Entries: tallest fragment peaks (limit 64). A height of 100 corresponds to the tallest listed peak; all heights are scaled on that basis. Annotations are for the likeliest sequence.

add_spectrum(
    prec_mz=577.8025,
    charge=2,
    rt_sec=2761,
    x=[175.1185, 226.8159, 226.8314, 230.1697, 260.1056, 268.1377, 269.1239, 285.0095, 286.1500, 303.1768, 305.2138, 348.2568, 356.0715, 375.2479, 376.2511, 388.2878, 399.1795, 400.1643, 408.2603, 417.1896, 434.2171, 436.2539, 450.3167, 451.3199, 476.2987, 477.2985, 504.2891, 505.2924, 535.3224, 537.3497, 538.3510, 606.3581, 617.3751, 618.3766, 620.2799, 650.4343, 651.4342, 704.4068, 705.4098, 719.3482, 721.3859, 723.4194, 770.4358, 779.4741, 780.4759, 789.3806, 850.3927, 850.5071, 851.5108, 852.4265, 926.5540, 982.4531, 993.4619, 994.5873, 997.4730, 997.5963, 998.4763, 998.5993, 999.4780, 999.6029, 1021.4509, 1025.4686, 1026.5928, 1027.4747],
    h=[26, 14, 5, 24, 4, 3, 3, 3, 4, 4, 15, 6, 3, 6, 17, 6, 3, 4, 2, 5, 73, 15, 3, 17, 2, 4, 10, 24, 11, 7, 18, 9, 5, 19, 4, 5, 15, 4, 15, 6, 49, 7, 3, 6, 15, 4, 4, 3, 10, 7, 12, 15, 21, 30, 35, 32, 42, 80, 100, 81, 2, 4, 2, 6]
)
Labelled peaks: 175.1185 y1, 286.1500 y2-NH3, 303.1768 y2, 305.2138 cleaved tag, 408.2603 a1, 417.1896 y3-NH3, 434.2171 y3, 436.2539 b1, 535.3224 b2, 606.3581 b3, 620.2799 y5, 719.3482 y6, 721.3859 b4, 852.4265 b5
Call: [+304.2071]-MVADMQR
Confidence: secure, 99%
Precursor error: -0.3 ppm; Bond coverage: 6 of 6; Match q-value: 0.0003; Residues the ladder does not order: none

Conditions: Proteins were digested with trypsin. Note that the instrument was Orbitrap Fusion Lumos.